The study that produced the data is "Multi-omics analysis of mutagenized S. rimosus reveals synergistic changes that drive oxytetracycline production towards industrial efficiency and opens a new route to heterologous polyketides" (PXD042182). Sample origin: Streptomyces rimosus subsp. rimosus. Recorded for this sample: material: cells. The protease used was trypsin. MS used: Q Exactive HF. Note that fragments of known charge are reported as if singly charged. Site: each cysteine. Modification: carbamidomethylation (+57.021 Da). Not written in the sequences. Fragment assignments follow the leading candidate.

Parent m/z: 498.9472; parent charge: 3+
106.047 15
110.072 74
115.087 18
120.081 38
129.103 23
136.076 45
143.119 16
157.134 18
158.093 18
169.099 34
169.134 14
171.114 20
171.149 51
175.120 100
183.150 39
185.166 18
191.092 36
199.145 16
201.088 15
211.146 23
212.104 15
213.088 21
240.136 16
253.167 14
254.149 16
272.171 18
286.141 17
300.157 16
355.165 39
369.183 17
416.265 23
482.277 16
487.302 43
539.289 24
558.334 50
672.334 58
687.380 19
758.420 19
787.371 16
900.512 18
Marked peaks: y1 +R (175.120), y4 +AVA (416.265), y5 +A (487.302), y6 +A (558.334), y7 +E (687.380), y8 +A (758.420), b2 +VV (199.145), y1-NH3 (158.093), a2 (171.149), int(PAA) (240.136), int(ADL) (300.157), int(PAAD) (355.165), int(PAADLA) (539.289)
Sequence: VVPAADLAAEAAAVAR, 90%
Modified residues: none | Molecular formula: C65H111N19O21 | Bonds covered: 7 of 15 | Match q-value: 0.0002 | From protein: 1,2-epoxyphenylacetyl-CoA isomerase (paaG2, A0ABY3Z040) | Position in protein: 188-203 | Species: Streptomyces rimosus | Stretches of unproven order: P3-A8, A13-A15